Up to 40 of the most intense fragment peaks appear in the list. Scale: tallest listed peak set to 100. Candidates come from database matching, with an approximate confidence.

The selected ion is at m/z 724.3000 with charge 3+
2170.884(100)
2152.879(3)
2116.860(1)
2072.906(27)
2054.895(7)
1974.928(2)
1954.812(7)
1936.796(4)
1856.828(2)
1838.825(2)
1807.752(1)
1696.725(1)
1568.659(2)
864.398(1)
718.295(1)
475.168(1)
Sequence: SEEEQS(+79.97)SSS(+79.97)VKKDETNVK
Chance of being right: 5%
Close rivals: SEEEQS(+79.97)S(+79.97)SSVKKDETNVK (5%); SEEEQS(+79.97)SSSVKKDET(+79.97)NVK (5%); SEEEQS(+79.97)SS(+79.97)SVKKDETNVK (5%)
Annotation (first sequence):
2170.884(100) <precursor>
2152.879(3) <?>
2116.860(1) <?>
2072.906(27) <?>
2054.895(7) <?>
1974.928(2) <?>
1954.812(7) <y16>
1936.796(4) <y16-18>
1856.828(2) <y16-98>
1838.825(2) <?>
1807.752(1) <y15-18>
1696.725(1) <y14>
1568.659(2) <y13>
864.398(1) <y15-98(2+)>
718.295(1) <precursor-18(3+)>
475.168(1) <b4>

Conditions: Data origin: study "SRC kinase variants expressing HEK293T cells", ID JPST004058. The sample was prepared from Homo sapiens. Conditions of this sample: strain: HEK293T; material: cell lysate; extract: TiO2 phosphopeptide enrichment. Proteolysis was carried out with trypsin.